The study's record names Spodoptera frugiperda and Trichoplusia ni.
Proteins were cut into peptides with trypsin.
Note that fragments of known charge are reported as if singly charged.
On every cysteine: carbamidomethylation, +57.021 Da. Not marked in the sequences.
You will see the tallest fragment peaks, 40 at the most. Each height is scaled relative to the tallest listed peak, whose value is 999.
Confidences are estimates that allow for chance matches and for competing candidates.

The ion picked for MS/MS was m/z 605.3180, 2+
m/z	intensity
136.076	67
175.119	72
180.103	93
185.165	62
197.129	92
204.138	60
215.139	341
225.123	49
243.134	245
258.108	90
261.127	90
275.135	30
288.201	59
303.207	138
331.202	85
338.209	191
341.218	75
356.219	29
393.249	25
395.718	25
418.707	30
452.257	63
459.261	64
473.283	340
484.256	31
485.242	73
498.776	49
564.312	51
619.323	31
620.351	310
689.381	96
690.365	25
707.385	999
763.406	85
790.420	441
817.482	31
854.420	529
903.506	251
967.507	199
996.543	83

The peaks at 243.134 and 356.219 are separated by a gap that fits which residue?
Between the peaks lies a gap of 113.085, matching leucine or isoleucine (L/I), for which the residue mass is 113.084.

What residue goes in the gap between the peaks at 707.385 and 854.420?
The residue matching the gap of 147.035 is methionine (M) with oxidation, residue mass 147.035.

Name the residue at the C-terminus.
Arginine, i.e. R.

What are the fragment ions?
707.39 y(6) | 854.42 y(7) | 790.42 y(7)-CH4SO | 215.14 a(2) | 473.28 y(4) | 620.35 y(5) | 903.51 y(8)-CH4SO | 243.13 b(2) | 967.51 y(8) | 338.21 b(3)-H2O | 689.38 y(6)-H2O | 261.13 internal LM[+15.9949] | 485.24 b(4)-H2O | 175.12 y(1) | 452.26 y(8)-CH4SO++ | 288.20 y(2) | 225.12 b(2)-H2O | 484.26 y(8)++ | 418.71 y(7)-H2O++ | 356.22 b(3)

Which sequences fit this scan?
ELLM[+15.9949]SFGQLR
Probability: 0.99

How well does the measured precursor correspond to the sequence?
The error is -0.7 ppm, given a calculated m/z of 605.3184.

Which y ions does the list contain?
y1, y2, y4, y5, y6, y7 and y8.

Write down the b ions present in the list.
b2 and b3.

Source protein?
Splicing factor U2AF subunit (LOC118264177, A0A2H1V9C0, Spodoptera frugiperda), residues 229 to 238; number of other genes with the same peptide: 1.